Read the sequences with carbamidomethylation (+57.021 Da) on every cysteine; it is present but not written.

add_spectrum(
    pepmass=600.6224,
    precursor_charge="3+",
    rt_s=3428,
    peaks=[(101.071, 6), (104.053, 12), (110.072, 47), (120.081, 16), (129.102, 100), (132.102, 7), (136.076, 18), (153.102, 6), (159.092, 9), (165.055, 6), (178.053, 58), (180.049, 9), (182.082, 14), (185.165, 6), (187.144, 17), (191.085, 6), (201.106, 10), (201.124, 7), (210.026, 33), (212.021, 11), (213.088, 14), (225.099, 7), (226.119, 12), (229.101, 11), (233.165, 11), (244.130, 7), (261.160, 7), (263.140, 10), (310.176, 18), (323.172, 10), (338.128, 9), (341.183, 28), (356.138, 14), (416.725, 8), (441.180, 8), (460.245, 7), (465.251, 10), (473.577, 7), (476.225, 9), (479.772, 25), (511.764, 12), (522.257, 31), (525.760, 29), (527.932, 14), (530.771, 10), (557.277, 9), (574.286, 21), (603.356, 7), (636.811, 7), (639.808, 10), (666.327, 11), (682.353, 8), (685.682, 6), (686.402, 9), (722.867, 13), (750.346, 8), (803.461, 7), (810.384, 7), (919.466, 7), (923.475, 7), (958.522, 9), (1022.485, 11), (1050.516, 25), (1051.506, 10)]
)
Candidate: MSHLGRPDGVPMPDKY, 99%
Mods: none
Chemical formula: C78H122N22O23S2
Calculated mass: 1798.8495 Da
Explained intensity: 38%
Cleavages seen: 10 of 15
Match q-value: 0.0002
Measured neutral mass: 1798.845 Da
Assignments:
104.053  imm M
110.072  imm H
136.076  imm Y
182.082  y1
191.085  a2
310.176  y2
338.128  b3-18
341.183  int PDK
356.138  b3
441.180  int PMPD
476.225  b9^2
522.257  y4
525.760  b10^2
527.932  y14^3
574.286  b11^2
639.808  b12^2
666.327  y12^2
682.353  b6
722.867  y13^2
750.346  y6
1050.516  b10

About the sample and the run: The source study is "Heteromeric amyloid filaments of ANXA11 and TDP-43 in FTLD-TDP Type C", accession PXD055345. Origin (species): Homo sapiens. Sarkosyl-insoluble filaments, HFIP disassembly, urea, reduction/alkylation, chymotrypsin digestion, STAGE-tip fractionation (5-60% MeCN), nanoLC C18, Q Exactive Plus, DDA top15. Experimental condition: material: prefrontal cortex, sarkosyl-insoluble filament extract; clinical group: FTLD-TDP type C; extract: sarkosyl-insoluble, chymotrypsin digest; fraction: 4. enzyme=chymotrypsin. Fragmentation was carried out by HCD, with Q Exactive Plus as the instrument.